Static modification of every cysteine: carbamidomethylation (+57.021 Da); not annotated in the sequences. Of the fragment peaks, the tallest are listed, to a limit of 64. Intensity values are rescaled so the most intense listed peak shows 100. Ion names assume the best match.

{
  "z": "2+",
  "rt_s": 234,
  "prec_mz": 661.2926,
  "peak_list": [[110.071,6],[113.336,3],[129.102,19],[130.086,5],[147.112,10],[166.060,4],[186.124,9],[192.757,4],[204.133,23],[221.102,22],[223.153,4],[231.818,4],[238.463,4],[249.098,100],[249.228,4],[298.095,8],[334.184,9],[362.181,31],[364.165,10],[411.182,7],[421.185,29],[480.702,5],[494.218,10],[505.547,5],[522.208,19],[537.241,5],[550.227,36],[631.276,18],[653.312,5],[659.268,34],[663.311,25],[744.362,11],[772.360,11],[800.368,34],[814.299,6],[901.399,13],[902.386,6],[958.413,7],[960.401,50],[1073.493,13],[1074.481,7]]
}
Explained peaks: 147.112 is y1+ +K | 204.133 is y2+ +G | 364.165 is y3+ +C | 421.185 is y4+ +G | 550.227 is y5+ +E | 663.311 is y6+ +I | 800.368 is y7+ +H | 960.401 is y8+ +C | 480.702 is y8++ | 1073.493 is y9+ +I | 537.241 is y9++ | 249.098 is b2+ +[-17.0265]-QH | 362.181 is b3+ +I | 522.208 is b4+ +C | 659.268 is b5+ +H | 772.360 is b6+ +I | 901.399 is b7+ +E | 958.413 is b8+ +G | 129.102 is y1-H2O+ | 130.086 is y1-NH3+ | 186.124 is y2-H2O+ | 221.102 is a2+ | 334.184 is a3+ | 494.218 is a4+ | 631.276 is a5+ | 744.362 is a6+ | 298.095 is int. CH | 411.182 is int. HIC | 110.071 is imm H
Peptide call: [-17.0265]-QHICHIEGCGK (very high, 99%)
Modified residues: cyclisation to pyroglutamate on the N-terminus
Error: +0.2 ppm
Precursor neutral mass: 1320.571 Da
Stretches of unproven order: Q1-H2

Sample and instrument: The study provides deep proteomes of cell line models used in SARS-CoV-2 research (Calu-3, Caco-2, ACE2-transfected A549, Vero E6) and follows proteome changes upon SARS-CoV-2 infection of Vero E6 cells. It also builds spectral libraries for DIA and PRM assays of viral proteins. Experimental condition: material: cells. The digesting enzyme was trypsin. The measurements were made on Orbitrap Fusion Lumos.